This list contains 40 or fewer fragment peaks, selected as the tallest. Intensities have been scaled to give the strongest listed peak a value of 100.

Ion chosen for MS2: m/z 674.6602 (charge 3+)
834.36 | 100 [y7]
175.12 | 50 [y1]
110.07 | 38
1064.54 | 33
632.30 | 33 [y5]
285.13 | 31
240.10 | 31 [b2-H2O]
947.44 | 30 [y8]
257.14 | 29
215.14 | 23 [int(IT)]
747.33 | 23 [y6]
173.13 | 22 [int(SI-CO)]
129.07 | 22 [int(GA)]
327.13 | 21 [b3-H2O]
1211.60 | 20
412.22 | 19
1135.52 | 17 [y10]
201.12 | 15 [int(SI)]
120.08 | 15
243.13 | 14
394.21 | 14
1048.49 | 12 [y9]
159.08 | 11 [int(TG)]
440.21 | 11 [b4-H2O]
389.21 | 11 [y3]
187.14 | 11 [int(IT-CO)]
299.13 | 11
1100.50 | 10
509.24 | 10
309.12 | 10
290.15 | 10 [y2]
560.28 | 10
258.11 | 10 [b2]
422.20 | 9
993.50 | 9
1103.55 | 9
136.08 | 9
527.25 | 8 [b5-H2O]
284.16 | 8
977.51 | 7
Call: EQSISITGASTLSDNEVDR
Chance of being right: 0.99
Molecular formula: C81H136N24O36
Mass error: +1.9 ppm
Matched intensity: 60%
Cleavages seen: 10 of 18
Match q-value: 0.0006
Precursor neutral mass: 2020.959 Da
Residues whose order the peaks leave open: E1-Q2, S3-A9, N15-E16

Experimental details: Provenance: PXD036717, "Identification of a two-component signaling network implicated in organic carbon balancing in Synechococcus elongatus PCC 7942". The specimen is from Synechococcus elongatus PCC 7942 = FACHB-805. The sample: strain: PCC 7942; material: cells; genotype: sucrose export strain (CscB-SPS); extract: streptavidin-enriched biotinylated proteins; comparison: RpaA-APEX2 bait versus parent strain without fusion. The proteins were cleaved with trypsin. Instrument | Q Exactive. Processing: isotope clusters collapsed and converted to charge 1; other peaks left as measured.